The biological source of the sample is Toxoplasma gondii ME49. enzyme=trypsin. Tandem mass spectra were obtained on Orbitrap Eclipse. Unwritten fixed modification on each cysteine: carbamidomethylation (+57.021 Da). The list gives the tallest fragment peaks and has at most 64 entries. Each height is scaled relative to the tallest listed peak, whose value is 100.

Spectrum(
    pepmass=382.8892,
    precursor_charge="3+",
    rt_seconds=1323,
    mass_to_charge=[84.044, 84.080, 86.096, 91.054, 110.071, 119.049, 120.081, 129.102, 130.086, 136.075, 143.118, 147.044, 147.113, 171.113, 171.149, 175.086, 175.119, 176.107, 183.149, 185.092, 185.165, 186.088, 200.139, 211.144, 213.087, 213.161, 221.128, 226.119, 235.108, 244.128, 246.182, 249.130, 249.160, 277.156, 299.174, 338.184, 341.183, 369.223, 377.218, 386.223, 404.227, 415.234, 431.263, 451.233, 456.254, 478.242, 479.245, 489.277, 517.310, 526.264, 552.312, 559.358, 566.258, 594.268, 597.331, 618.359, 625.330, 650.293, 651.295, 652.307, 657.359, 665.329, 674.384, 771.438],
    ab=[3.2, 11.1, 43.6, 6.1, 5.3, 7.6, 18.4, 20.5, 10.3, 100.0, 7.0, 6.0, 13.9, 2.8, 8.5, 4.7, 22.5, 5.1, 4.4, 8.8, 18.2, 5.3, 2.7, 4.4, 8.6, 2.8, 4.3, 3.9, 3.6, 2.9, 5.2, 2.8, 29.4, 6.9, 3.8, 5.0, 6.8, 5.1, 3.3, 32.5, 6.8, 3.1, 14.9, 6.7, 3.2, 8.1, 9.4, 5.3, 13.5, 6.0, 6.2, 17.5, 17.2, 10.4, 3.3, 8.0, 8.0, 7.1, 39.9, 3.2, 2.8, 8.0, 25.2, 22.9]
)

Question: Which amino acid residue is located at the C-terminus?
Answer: Lysine (K).

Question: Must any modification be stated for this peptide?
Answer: No, none.

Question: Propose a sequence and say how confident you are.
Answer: YLVPDKGQVK (confidence 99%)

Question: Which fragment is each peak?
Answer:
147.11 → y1
246.18 → y2
431.26 → y4
559.36 → y5
674.38 → y6
771.44 → y7
386.22 → y7^2+
277.16 → b2
129.10 → y1-H2O
130.09 → y1-NH3
657.36 → y6-NH3
249.16 → a2
377.22 → parent-NH3^3+
185.09 → internal PD-CO
185.17 → internal LV-CO
186.09 → internal GQ
213.09 → internal PD
213.16 → internal LV
244.13 → internal DK
341.18 → internal PDK
526.26 → internal PDKGQ
625.33 → internal PDKGQV
84.04 → Q-NH3 immonium
84.08 → K-NH3 immonium
86.10 → L/I immonium
136.08 → Y immonium